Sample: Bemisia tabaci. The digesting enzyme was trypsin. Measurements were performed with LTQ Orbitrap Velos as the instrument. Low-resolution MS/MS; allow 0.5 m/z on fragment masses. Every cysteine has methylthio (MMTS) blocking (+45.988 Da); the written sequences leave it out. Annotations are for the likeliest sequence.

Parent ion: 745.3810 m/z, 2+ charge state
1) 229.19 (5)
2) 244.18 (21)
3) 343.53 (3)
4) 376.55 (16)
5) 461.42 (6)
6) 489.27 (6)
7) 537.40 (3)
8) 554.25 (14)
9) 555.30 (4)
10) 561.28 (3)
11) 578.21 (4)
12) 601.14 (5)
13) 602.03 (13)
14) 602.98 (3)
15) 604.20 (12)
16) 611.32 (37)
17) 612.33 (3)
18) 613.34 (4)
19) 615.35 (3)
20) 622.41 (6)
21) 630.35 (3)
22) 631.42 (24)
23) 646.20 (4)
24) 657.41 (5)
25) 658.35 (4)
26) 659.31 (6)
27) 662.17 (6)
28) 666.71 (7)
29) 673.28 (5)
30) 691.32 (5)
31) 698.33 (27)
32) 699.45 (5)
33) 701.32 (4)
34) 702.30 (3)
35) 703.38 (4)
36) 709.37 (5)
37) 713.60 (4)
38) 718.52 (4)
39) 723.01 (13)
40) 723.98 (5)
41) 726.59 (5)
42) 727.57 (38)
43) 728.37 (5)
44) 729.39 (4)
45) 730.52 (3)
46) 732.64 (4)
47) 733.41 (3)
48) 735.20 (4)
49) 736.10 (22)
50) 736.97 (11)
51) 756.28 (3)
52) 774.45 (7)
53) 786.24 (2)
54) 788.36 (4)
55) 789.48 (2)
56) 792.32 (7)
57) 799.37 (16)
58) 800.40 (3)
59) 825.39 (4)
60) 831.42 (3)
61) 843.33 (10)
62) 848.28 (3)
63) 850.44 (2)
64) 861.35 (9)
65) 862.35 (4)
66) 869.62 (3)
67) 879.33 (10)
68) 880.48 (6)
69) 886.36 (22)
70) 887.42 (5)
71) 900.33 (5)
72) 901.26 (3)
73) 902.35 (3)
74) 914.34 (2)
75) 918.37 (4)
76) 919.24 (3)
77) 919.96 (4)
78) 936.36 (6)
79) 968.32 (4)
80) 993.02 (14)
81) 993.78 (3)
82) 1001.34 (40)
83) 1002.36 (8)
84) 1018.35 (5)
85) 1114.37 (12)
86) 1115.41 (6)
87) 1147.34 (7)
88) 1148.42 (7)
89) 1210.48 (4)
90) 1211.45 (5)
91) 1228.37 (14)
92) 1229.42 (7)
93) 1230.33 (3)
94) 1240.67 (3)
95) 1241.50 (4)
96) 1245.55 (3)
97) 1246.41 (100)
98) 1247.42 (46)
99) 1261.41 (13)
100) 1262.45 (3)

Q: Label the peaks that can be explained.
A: y2 at 244.18; y5 at 554.25; y6 at 611.32; y7 at 698.33; y8 at 799.37; y9 at 886.36; y10 at 1001.34; y11 at 1114.37; y12 at 1261.41; y12^2+ at 631.42; b2 at 229.19; b4 at 489.27; b5 at 604.20; b6 at 691.32; b7 at 792.32; b8 at 879.33; b9 at 936.36; b12 at 1246.41; b6-18 at 673.28; b8-18 at 861.35; b9-18 at 918.37; prec-18^2+ at 736.10; y5 isotope at 555.30; y6 isotope at 612.33; y7 isotope at 699.45; y8 isotope at 800.40; b8-18 isotope at 862.35; b8 isotope at 880.48; y9 isotope at 887.42; b9-18 isotope at 919.24; y10 isotope at 1002.36; y11 isotope at 1115.41; b12 isotope at 1247.42; y12 isotope at 1262.45

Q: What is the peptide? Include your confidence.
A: VEFIDSTSGPNVPK, 0.99